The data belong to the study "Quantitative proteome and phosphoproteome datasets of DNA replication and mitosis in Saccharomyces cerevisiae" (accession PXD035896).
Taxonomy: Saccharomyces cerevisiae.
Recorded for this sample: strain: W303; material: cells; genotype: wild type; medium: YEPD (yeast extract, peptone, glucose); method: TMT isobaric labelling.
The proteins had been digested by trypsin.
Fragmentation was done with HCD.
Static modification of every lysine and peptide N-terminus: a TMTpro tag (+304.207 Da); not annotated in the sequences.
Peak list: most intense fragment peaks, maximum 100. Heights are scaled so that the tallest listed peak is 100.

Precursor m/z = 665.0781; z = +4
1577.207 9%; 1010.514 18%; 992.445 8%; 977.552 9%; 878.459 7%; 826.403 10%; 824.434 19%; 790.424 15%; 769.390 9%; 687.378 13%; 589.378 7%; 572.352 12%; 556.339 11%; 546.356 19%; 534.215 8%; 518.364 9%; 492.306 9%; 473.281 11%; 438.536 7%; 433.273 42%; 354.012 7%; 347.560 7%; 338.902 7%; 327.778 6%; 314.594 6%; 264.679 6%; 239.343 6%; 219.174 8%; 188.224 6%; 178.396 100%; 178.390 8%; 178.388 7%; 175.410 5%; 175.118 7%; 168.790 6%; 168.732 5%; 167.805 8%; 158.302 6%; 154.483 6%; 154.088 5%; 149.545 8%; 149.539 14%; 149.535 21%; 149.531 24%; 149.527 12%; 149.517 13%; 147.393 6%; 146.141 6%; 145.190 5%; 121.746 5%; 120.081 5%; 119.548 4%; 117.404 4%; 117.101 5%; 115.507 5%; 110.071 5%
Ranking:
- QLEDSEDFLEHWHDVAGGIR (prob. 0.99)
Mods: only the fixed ones | Molecular formula: C111[13C]7H174N30[15N]2O38 | Organism: Saccharomyces cerevisiae | Observed mass: 2656.283 Da
What each peak is: 110.071 is immonium H | 120.081 is immonium F | 175.118 is y(1) | 433.273 is b(1) | 473.281 is y(5) | 518.364 is a(2) | 546.356 is b(2) | 572.352 is y(6) | 687.378 is y(7) | 790.424 is b(4) | 824.434 is y(8) | 826.403 is y(14)^2+ | 1010.514 is y(9)